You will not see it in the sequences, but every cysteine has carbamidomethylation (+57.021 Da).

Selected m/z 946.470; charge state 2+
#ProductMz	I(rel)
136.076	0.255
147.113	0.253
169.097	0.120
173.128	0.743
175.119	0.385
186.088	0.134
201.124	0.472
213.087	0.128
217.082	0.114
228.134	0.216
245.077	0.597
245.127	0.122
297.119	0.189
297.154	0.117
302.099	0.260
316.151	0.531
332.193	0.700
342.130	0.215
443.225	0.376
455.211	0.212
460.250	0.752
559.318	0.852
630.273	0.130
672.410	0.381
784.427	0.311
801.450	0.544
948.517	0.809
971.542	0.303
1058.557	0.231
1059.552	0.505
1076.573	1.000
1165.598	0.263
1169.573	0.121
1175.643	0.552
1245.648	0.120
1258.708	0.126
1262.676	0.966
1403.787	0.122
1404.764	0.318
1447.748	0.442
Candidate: SLDEGQSVQFEIVQGQK, probability 0.99
Theoretical neutral mass: 1890.9323 Da; Intensity explained: 80%; Bonds covered: 13 of 16; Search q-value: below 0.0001; Source protein: Major cold shock protein, ssDNA-binding property (cspA, Q0RAX7); Residues: 41-57; Taxon: Frankia alni; Residues the ladder does not order: S1-L2, G5-Q6, G15-Q16
Ions assigned:
  1076.573 y9
  1262.676 y11
  559.318 y5
  948.517 y8
  460.250 y4
  173.128 a2
  332.193 y3
  245.077 int(DE)
  1175.643 y10
  801.450 y7
  316.151 b3
  1059.552 y9-NH3
  201.124 b2
  1447.748 y13
  672.410 y6
  443.225 y4-NH3
  784.427 y7-NH3
  302.099 int(DEG)
  147.113 y1
  1058.557 y9-H2O
  228.134 int(VQ)
  186.088 int(GQ)
  630.273 b6
  1245.648 y11-NH3
  217.082 int(DE-CO)

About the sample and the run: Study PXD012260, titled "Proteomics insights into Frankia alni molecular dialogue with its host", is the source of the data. The biological source of the sample is Frankia alni ACN14a. Sample details: strain: ACN14a. Proteolysis was carried out with trypsin. Tandem mass spectra were obtained on Q Exactive.